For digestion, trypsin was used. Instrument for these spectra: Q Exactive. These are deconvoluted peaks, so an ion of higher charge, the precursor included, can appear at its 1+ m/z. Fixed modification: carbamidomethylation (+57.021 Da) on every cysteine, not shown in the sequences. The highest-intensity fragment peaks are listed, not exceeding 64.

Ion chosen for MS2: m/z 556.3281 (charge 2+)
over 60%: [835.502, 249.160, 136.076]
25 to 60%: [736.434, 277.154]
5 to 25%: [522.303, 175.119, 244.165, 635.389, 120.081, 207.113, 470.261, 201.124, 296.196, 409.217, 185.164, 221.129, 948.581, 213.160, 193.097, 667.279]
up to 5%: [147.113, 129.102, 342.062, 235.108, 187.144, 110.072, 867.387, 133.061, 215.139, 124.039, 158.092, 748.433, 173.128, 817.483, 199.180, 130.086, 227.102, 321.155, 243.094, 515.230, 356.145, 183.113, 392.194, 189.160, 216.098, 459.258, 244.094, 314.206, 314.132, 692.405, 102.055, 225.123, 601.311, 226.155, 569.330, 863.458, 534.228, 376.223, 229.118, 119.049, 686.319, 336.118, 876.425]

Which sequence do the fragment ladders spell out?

Since the precursor at m/z 556.3281 has charge 2+, its neutral mass is 1110.642 Da.

y series, read from the C-terminus, starting from water plus a proton (19.018):
y1 175.119: +156.101 = R
y3 409.217: +234.098 = a mass that would fit A + Y, or F + S, or H + P
y4 522.303: +113.086 = L/I
y5 635.389: +113.086 = L/I
y6 736.434: +101.045 = T
y7 835.502: +99.068 = V
y8 948.581: +113.079 = L/I
MH+ - last y ion: 163.07 = Y

b-ion ladder, read starting at the N-terminus, from a single proton (1.007):
b2 277.154: +276.147 = a mass that would fit L/I + Y
b3 376.223: +99.069 = V

Sequence with mass gaps: YLVTLL[gap 234.098]R. L is written for L/I.

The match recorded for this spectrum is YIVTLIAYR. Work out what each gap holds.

234.098 = AY (calculated 234.100)
Total: 1110.644 Da calculated, 1110.642 Da from the precursor.

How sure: firm
Annotation: 136.076: imm Y, 158.092: y1-NH3, 173.128: internal-VT-CO, 175.119: y1, 183.113: internal-VT-H2O, 185.164: internal-IV-CO, 187.144: internal-TL-CO, 201.124: internal-VT, 207.113: internal-AY-CO, 213.160: internal-IV, 215.139: internal-TL, 235.108: internal-AY, 249.160: a2, 277.154: b2, 296.196: internal-IVT-H2O, 314.206: internal-IVT, 321.155: y2-NH3, 376.223: b3, 392.194: y3-NH3, 409.217: y3, 459.258: b4-H2O, 522.303: y4, 635.389: y5, 736.434: y6, 835.502: y7, 948.581: y8